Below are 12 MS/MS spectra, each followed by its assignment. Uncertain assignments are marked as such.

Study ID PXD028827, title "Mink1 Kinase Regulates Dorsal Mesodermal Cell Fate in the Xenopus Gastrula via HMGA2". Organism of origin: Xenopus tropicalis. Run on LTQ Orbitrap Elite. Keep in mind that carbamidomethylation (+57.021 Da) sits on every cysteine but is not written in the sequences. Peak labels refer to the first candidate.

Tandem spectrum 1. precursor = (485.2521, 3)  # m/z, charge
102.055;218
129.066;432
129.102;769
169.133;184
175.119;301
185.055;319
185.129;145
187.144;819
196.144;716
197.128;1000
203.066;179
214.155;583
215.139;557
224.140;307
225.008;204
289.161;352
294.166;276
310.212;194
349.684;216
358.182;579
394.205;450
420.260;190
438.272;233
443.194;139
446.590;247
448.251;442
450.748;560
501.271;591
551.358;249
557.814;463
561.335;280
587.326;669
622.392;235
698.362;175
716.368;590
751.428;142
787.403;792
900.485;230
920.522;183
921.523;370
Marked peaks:
mz,ion
175.119,y_1
289.161,y_2
443.194,y_7 2+
358.182,y_3-H3PO4
587.326,y_5-H3PO4
294.166,y_5-H3PO4 2+
716.368,y_6-H3PO4
787.403,y_7-H3PO4
394.205,y_7-H3PO4 2+
900.485,y_8-H3PO4
450.748,y_8-H3PO4 2+
501.271,y_9-H3PO4 2+
557.814,y_10-H3PO4 2+
224.140,b_2-H2O
438.272,b_4-H2O
551.358,b_5-H2O
622.392,b_6-H2O
751.428,b_7-H2O
214.155,a_2
185.129,int(LA)
187.144,int(LT-CO)
197.128,int(LT-H2O)
215.139,int(LT)
102.055,Imm-E
Top hit: QILTLAETKS(+79.97)NR (0.95)

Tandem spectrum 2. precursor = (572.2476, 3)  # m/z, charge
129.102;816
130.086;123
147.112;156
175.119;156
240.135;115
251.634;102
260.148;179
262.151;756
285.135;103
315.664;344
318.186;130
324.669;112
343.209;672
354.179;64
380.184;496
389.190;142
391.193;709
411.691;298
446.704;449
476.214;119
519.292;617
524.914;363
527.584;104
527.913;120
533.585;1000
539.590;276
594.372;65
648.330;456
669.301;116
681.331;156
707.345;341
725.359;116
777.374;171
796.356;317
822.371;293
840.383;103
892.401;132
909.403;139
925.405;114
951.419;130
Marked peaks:
mz,ion
175.119,y_1
262.151,y_2
391.193,y_3
519.292,y_4
260.148,y_4 2+
648.330,y_5
324.669,y_5 2+
777.374,y_6
389.190,y_6 2+
892.401,y_7
446.704,y_7 2+
343.209,b_3
251.634,y_4-NH3 2+
315.664,y_5-H2O 2+
380.184,y_6-H2O 2+
725.359,b_7-H3PO4
840.383,b_8-H3PO4
539.590,prec-H3PO4 3+
Top hit: RVSPTS(+79.97)DDEEKESR (0.45) or RVSPT(+79.97)SDDEEKESR (0.40) or RVS(+79.97)PTSDDEEKESR (0.10)
Localization is not certain.

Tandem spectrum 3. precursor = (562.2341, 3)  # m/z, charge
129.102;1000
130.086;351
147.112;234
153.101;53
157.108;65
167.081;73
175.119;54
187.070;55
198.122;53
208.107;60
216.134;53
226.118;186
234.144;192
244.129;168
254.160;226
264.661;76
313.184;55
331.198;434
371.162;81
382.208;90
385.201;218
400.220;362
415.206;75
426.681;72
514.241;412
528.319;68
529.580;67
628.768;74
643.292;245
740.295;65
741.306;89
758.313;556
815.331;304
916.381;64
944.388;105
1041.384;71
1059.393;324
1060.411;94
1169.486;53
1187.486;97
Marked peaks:
mz,ion
147.112,y_1
234.144,y_2
331.198,y_3
741.306,y_6
371.162,y_6 2+
254.160,b_2
385.201,b_3
514.241,b_4
643.292,b_5
758.313,b_6
815.331,b_7
944.388,b_8
1059.393,b_9
1187.486,b_10
129.102,y_1-H2O
130.086,y_1-NH3
216.134,y_2-H2O
313.184,y_3-H2O
400.220,y_4-H3PO4
528.319,y_5-H3PO4
264.661,y_5-H3PO4 2+
426.681,y_7-H2O 2+
415.206,y_8-H3PO4 2+
740.295,b_6-H2O
1041.384,b_9-H2O
1169.486,b_10-H2O
628.768,b_11-H3PO4 2+
916.381,a_8
529.580,prec-H3PO4 3+
187.070,int(GE)
244.129,int(DK)
1060.411,b_9 isotope
Top hit: RPMEEDGEDKS(+79.97)PSK (0.99)

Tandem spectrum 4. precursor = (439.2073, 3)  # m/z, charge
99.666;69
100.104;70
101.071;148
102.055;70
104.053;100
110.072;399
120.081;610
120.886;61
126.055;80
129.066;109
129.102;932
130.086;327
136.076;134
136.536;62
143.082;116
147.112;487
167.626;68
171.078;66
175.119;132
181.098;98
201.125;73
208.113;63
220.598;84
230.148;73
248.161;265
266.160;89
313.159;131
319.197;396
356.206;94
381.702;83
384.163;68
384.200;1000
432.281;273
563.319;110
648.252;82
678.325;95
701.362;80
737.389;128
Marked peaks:
mz,ion
147.112,y_1
248.161,y_2
319.197,y_3
432.281,y_4
563.319,y_5
737.389,y_7
129.102,y_1-H2O
130.086,y_1-NH3
230.148,y_2-H2O
313.159,b_3-H3PO4
384.200,b_4-H3PO4
648.252,b_6-H2O
104.053,Imm-M
Top hit: SRS(+79.97)APSSMIATK (0.55) or S(+79.97)RSAPSSMIATK (0.40)
Localization is not certain.

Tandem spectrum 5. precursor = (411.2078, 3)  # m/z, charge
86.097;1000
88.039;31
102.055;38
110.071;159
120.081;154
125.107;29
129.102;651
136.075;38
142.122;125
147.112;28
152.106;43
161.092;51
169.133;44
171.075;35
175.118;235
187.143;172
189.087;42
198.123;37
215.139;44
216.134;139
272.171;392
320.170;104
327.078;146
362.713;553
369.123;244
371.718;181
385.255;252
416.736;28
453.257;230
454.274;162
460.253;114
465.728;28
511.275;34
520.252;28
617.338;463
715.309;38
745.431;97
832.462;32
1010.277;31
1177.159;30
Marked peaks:
mz,ion
175.118,y_1
385.255,y_3
715.309,y_5
465.728,y_7 2+
215.139,b_2
454.274,y_4-H3PO4
617.338,y_5-H3PO4
745.431,y_6-H3PO4
832.462,y_7-H3PO4
416.736,y_7-H3PO4 2+
460.253,y_8-H3PO4 2+
187.143,a_2
161.092,int(TS-CO)
171.075,int(TS-H2O)
189.087,int(TS)
198.123,int(SK-H2O)
216.134,int(SK)
86.097,Imm-L/I
136.075,Imm-Y
Top hit: LTSSKYS(+79.97)PIR (0.99)

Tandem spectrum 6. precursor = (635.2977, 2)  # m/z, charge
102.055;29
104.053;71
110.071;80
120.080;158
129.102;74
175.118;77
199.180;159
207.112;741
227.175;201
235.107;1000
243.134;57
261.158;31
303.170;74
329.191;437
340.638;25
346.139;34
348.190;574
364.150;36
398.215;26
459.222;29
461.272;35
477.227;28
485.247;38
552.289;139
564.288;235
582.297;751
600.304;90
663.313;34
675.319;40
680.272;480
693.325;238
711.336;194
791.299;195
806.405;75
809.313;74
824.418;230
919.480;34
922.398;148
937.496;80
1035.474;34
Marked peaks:
mz,ion
175.118,y_1
329.191,y_3
680.272,y_6
340.638,y_6 2+
809.313,y_7
922.398,y_8
1035.474,y_9
235.107,b_2
348.190,b_3
461.272,b_4
398.215,y_4-H3PO4
485.247,y_5-H3PO4
582.297,y_6-H3PO4
711.336,y_7-H3PO4
791.299,y_7-H2O
824.418,y_8-H3PO4
937.496,y_9-H3PO4
207.112,a_2
199.180,int(LL-CO)
227.175,int(LL)
243.134,int(LE)
261.158,int(FL)
102.055,Imm-E
120.080,Imm-F
Top hit: SFLLEPSS(+79.97)PGR (0.90) or SFLLEPS(+79.97)SPGR (0.05)
Localization is not certain.

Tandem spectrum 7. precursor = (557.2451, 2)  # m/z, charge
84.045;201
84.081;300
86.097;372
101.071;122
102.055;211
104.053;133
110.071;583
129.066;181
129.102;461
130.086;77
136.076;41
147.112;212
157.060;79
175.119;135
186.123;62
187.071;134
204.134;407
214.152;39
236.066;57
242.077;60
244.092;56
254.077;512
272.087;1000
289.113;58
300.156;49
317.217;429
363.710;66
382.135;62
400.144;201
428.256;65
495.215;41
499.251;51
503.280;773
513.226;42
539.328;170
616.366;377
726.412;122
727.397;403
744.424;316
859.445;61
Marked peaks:
mz,ion
147.112,y_1
204.134,y_2
317.217,y_3
503.280,y_5
616.366,y_6
744.424,y_7
859.445,y_8
129.102,y_1-H2O
130.086,y_1-NH3
186.123,y_2-H2O
428.256,y_4-H2O
726.412,y_7-H2O
727.397,y_7-NH3
363.710,y_7-H2O 2+
157.060,b_2-H3PO4
272.087,b_3-H3PO4
400.144,b_4-H3PO4
513.226,b_5-H3PO4
187.071,int(GE)
244.092,int(DQ)
300.156,int(LGE)
84.045,Imm-E-H2O
84.081,Imm-K-NH3
86.097,Imm-L/I
101.071,Imm-Q
102.055,Imm-E
Top hit: SS(+79.97)DQLGELGK (0.65) or S(+79.97)SDQLGELGK (0.35)
Localization is not certain.

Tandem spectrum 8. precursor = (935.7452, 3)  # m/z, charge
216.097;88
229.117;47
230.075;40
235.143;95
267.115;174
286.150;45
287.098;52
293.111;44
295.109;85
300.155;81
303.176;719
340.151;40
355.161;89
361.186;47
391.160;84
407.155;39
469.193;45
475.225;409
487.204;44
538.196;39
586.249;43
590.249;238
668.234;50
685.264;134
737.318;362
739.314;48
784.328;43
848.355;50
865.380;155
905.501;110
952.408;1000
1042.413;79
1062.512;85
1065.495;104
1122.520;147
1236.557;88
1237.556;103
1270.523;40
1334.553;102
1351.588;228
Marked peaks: nothing assigned
Top hit: unidentified

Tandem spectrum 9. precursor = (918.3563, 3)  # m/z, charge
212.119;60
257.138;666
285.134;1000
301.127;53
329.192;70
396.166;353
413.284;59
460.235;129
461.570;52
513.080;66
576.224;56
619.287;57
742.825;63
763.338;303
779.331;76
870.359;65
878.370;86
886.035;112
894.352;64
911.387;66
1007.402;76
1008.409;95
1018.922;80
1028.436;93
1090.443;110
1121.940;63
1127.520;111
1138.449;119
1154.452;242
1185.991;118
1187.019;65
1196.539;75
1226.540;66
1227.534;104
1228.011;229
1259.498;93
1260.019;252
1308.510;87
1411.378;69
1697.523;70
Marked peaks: nothing assigned
Top hit: no confident match

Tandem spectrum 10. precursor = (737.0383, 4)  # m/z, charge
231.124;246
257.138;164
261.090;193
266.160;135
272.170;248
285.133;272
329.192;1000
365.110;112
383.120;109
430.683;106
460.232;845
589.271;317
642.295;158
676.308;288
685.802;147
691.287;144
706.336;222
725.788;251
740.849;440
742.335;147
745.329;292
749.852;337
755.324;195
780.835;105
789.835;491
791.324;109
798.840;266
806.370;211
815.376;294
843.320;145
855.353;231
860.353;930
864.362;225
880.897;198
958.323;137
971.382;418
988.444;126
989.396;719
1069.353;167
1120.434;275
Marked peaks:
mz,ion
272.170,y_2
329.192,y_3
460.232,y_4
589.271,y_5
676.308,y_6
958.323,y_8
266.160,b_2
755.324,b_14 2+
798.840,b_15 2+
864.362,b_16 2+
745.329,y_7-H3PO4
860.353,y_8-H3PO4
430.683,y_8-H3PO4 2+
989.396,y_9-H3PO4
1069.353,y_9-H2O
1120.434,y_10-H3PO4
706.336,b_14-H3PO4 2+
749.852,b_15-H3PO4 2+
789.835,b_15-H2O 2+
815.376,b_16-H3PO4 2+
855.353,b_16-H2O 2+
880.897,b_17-H3PO4 2+
257.138,int(HF-CO)
261.090,int(ME)
285.133,int(HF)
Top hit: KHFESTGRAS(+79.97)AEGASMMEDS(+79.97)SEMGPR (0.50) or KHFES(+79.97)TGRASAEGASMMEDS(+79.97)SEMGPR (0.30) or KHFEST(+79.97)GRASAEGASMMEDS(+79.97)SEMGPR (0.15)
Localization is not certain.

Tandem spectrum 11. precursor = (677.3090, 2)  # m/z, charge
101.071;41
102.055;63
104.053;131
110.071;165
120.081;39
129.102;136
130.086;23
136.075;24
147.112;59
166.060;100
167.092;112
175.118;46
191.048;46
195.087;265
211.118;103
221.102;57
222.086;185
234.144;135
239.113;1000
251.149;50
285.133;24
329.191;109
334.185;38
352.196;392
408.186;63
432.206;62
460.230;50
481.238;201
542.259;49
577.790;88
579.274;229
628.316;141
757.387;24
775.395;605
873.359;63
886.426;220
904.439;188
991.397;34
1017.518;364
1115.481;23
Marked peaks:
mz,ion
147.112,y_1
234.144,y_2
239.113,b_2
352.196,b_3
481.238,b_4
129.102,y_1-H2O
130.086,y_1-NH3
432.206,y_4-H3PO4
579.274,y_5-H3PO4
775.395,y_7-H3PO4
904.439,y_8-H3PO4
1017.518,y_9-H3PO4
577.790,y_10-H3PO4 2+
221.102,b_2-H2O
334.185,b_3-H2O
211.118,a_2
628.316,prec-H3PO4 2+
251.149,int(HI)
102.055,Imm-E
110.071,Imm-H
120.081,Imm-F
Top hit: THIEPVFS(+79.97)ESK (0.99)

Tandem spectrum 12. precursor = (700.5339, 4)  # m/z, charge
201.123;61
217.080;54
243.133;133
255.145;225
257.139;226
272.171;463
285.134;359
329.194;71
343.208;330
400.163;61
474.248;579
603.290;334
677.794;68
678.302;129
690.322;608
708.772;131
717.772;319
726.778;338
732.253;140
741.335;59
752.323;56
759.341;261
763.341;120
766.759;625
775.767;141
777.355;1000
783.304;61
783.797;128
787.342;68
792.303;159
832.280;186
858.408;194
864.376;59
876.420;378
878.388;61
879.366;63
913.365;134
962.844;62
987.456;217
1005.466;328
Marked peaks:
mz,ion
272.171,y_2
343.208,y_3
474.248,y_4
603.290,y_5
690.322,y_6
777.355,y_7
876.420,y_8
1005.466,y_9
285.134,b_2
400.163,b_3
732.253,b_13 2+
775.767,b_14 2+
255.145,y_2-NH3
759.341,y_7-H2O
858.408,y_8-H2O
987.456,y_9-H2O
726.778,b_14-H3PO4 2+
766.759,b_14-H2O 2+
792.303,b_15-H3PO4 2+
832.280,b_15-H2O 2+
913.365,b_17-H3PO4 2+
257.139,a_2
217.080,int(SE)
243.133,int(IE)
Top hit: HFDS(+79.97)TGRSS(+79.97)AEGASMIEVSSEMAPR (0.30) or HFDS(+79.97)TGRS(+79.97)SAEGASMIEVSSEMAPR (0.20) or HFDSTGRS(+79.97)S(+79.97)AEGASMIEVSSEMAPR (0.15) or HFDST(+79.97)GRSS(+79.97)AEGASMIEVSSEMAPR (0.10) or none of these (0.25)
Localization is not certain.